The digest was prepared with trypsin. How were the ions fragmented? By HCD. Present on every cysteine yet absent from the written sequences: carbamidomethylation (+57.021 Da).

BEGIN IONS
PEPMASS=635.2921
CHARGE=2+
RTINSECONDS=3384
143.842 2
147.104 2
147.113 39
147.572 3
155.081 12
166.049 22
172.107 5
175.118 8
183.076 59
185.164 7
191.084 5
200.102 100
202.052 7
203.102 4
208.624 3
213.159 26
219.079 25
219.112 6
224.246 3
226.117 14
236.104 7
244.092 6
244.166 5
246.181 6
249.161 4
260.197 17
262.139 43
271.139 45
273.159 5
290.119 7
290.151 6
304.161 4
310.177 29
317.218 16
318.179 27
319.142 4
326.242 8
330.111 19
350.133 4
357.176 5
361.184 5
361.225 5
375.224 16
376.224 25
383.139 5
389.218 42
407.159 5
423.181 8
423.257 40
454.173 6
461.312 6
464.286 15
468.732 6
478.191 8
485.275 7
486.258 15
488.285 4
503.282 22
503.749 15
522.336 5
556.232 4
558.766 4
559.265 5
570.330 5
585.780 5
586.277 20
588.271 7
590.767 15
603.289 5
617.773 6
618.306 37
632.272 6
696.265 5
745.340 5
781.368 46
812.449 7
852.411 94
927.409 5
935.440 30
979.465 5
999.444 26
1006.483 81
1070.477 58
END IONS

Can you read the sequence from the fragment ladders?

The precursor's neutral mass is 1268.570 Da, given m/z 635.2921 and charge 2+.

y series, C-terminal residue first, counted from water plus a proton (19.018):
y1 147.113: +128.095 = K
y2 262.139: +115.026 = D
y3 375.224: +113.085 = L/I
y4 503.282: +128.058 = Q
y5 618.306: +115.024 = D
y6 781.368: +163.062 = Y
y7 852.411: +71.043 = A
y8 999.444: +147.033 = M(+15.99)
y9 1070.477: +71.033 = A
Gap from the last y ion to MH+: 199.10 = a gap that may be A + Q (this step gives no order)

b ladder from the N-terminus, baseline proton = 1.007:
b2 200.102: +199.095 = a gap that may be A + Q (this step gives no order)
b3 271.139: +71.037 = A

Together the steps give (199.095 Da)AM(ox)AYDQLDK, with each open stretch written as its mass. Read L as L or I.

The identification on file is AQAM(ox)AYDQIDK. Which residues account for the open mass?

199.095 = AQ (calculated 199.096)
Its calculated mass is 1268.571 Da, and the precursor gives 1268.570.

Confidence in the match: fairly confident
Peaks accounted for: {"147.113": "y1", "172.107": "a2", "183.076": "b2-NH3", "191.084": "int AM(ox)-CO", "200.102": "b2", "219.079": "int AM(ox)", "244.092": "int DQ", "262.139": "y2", "271.139": "b3", "350.133": "int AYD", "357.176": "int DQI", "375.224": "y3", "478.191": "int AYDQ", "485.275": "y4-H2O", "486.258": "y4-NH3", "503.282": "y4", "590.767": "y10-H2O 2+", "603.289": "p-CH4SO 2+", "618.306": "y5", "781.368": "y6", "852.411": "y7", "935.440": "y8-CH4SO", "999.444": "y8", "1006.483": "y9-CH4SO", "1070.477": "y9"}